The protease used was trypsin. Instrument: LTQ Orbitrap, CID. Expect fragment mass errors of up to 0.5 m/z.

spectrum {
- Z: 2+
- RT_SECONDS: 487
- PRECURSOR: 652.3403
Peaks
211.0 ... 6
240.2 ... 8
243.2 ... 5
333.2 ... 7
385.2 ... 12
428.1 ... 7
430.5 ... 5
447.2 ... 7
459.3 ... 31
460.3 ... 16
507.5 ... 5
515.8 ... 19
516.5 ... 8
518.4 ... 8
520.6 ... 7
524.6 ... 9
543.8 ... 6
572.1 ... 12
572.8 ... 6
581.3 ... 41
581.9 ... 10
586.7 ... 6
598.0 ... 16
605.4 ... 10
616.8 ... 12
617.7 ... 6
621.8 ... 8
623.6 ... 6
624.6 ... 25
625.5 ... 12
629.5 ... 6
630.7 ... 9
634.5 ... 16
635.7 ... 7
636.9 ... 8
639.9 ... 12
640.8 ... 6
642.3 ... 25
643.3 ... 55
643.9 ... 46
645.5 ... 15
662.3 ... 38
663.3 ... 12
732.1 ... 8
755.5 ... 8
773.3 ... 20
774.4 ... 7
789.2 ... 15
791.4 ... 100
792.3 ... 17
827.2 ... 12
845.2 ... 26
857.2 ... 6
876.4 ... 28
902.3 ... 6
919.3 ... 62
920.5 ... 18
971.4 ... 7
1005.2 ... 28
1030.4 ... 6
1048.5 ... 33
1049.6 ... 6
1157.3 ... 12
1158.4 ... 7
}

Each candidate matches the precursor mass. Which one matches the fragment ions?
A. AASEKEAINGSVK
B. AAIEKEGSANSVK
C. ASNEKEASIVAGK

Select B (AAIEKEGSANSVK). Ion matches (b and y): 6 for A, 17 for B and 7 for C.

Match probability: 90%
Peak assignments:
333.2 y3
447.2 y4
518.4 y5
605.4 y6
662.3 y7
791.4 y8
919.3 y9
1048.5 y10
581.3 y11++
616.8 y12++
385.2 b4
642.3 b6
971.4 b10
773.3 y8-H2O
515.8 y10-H2O++
643.3 precursor-H2O++
663.3 y7 isotope
792.3 y8 isotope
920.5 y9 isotope
1049.6 y10 isotope